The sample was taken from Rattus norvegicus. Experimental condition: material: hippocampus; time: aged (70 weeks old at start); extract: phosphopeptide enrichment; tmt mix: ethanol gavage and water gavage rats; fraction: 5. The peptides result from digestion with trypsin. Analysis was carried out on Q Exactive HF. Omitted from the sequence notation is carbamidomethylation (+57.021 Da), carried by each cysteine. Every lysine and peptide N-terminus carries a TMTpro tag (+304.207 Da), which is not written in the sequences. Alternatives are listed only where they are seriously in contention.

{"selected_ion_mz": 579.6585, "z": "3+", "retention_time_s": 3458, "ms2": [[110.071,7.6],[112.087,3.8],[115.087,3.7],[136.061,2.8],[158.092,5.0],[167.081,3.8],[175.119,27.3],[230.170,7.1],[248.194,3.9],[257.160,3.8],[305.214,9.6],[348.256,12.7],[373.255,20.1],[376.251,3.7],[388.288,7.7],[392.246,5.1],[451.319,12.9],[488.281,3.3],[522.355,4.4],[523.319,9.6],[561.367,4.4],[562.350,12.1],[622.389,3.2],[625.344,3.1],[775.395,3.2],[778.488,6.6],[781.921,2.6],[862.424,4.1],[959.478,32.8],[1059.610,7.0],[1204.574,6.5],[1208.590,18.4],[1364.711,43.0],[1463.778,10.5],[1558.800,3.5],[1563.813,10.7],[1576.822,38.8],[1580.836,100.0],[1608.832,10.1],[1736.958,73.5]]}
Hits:
1. AFVRPSGTEDVVR	99%
Monoisotopic mass: 1735.9542 Da; Protein: Phosphoacetylglucosamine mutase (Pgm3, A6I1U8); Residues: 493-505; Protein's organism: Rattus norvegicus; Neutral mass: 1735.954 Da
Ion assignments: 175.119 -> y1, 373.255 -> y3, 488.281 -> y4, 775.395 -> y7, 862.424 -> y8, 959.478 -> y9, 376.251 -> b1, 523.319 -> b2, 622.389 -> b3, 778.488 -> b4, 625.344 -> b9^2, 1364.711 -> b10, 1463.778 -> b11, 781.921 -> b12^2, 158.092 -> y1-NH3, 257.160 -> y2-NH3, 348.256 -> a1, 1736.958 -> precursor, 112.087 -> immonium R-NH3, 305.214 -> cleaved tag